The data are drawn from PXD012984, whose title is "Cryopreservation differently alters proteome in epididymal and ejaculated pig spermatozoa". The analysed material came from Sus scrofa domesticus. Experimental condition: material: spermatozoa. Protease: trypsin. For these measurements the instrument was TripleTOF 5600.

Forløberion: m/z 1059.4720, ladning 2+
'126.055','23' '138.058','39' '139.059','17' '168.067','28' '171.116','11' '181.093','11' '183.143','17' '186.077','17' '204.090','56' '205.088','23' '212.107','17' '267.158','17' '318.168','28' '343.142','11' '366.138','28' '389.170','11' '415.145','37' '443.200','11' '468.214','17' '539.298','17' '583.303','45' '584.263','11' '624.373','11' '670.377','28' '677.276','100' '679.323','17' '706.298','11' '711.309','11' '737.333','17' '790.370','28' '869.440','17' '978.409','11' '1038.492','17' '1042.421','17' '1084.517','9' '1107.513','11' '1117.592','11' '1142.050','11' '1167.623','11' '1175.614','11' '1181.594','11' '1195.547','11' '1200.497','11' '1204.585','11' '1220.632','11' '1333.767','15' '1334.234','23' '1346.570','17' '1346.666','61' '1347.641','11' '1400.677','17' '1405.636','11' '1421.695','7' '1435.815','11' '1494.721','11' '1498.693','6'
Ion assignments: none made
Likeliest peptide: no reliable match
Measured neutral mass: 2116.929 Da